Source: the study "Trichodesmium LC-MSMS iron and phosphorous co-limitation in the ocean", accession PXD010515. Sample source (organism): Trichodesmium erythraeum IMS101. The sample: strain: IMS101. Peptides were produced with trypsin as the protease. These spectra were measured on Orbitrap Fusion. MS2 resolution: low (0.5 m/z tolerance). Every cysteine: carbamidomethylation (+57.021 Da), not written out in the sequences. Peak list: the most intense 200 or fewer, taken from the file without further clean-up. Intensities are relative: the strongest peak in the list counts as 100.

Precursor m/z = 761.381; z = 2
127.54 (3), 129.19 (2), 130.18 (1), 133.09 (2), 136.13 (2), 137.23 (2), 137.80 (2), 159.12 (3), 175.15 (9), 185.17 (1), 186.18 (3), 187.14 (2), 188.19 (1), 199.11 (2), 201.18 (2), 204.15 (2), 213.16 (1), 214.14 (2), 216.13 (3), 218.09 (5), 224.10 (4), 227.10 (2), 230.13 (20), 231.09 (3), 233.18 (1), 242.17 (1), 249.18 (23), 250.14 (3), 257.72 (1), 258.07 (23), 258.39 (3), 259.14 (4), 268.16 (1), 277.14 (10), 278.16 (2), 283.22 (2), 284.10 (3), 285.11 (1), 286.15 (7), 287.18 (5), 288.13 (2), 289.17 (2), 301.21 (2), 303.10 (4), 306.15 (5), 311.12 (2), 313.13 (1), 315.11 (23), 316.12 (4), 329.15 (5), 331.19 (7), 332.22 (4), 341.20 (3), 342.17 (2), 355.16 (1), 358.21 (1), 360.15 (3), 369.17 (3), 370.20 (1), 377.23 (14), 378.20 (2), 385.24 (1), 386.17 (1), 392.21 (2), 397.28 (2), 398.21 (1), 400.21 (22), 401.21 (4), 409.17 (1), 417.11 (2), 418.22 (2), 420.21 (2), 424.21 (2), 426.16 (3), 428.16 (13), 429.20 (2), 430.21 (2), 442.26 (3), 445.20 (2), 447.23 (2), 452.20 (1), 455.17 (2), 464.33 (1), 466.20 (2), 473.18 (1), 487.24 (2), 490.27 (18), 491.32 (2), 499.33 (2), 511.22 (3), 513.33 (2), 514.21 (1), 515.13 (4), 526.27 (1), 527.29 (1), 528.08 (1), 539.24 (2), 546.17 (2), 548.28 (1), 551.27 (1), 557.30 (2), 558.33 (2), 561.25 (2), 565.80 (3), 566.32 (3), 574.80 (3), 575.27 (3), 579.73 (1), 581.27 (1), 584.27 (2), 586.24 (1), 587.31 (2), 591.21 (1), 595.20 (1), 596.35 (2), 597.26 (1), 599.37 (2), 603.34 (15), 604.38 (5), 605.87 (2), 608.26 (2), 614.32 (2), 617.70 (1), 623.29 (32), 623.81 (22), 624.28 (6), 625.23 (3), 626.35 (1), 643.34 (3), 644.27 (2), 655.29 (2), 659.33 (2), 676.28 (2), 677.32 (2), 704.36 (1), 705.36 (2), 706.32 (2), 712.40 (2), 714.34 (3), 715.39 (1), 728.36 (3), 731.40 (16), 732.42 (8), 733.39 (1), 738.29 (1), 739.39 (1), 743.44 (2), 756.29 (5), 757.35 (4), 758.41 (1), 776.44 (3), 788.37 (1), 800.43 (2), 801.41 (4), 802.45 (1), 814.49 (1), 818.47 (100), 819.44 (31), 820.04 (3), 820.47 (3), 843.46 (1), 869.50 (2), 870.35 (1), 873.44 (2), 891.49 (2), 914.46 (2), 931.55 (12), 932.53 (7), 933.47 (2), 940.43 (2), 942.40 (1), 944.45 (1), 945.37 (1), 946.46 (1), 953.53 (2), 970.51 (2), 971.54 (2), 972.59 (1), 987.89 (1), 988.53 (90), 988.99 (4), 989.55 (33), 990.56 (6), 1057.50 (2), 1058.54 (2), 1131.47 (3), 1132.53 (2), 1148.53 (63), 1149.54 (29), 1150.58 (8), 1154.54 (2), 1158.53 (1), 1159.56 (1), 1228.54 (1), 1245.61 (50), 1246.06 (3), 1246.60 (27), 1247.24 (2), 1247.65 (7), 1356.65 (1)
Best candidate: FEPCGISQLLAMR
Probability: 0.99
Calculated mass: 1520.7480 Da
Backbone bonds with an ion: 11 of 12
From protein: Glycogen synthase (glgA, Q113E3)
Species: Trichodesmium erythraeum
Precursor neutral mass: 1520.747 Da
Residues whose order the peaks leave open: F1-E2
Fragment assignments: 175.15: y1, 306.15: y2, 377.23: y3, 490.27: y4, 603.34: y5, 731.40: y6, 818.47: y7, 931.55: y8, 988.53: y9, 1148.53: y10, 574.80: y10++, 1245.61: y11, 623.29: y11++, 277.14: b2, 360.15: y3-NH3, 714.34: y6-NH3, 801.41: y7-NH3, 971.54: y9-NH3, 249.18: a2, 378.20: y3 M+1, 491.32: y4 M+1, 604.38: y5 M+1, 715.39: y6-NH3 M+1, 732.42: y6 M+1, 802.45: y7-NH3 M+1, 819.44: y7 M+1, 932.53: y8 M+1, 972.59: y9-NH3 M+1, 1149.54: y10 M+1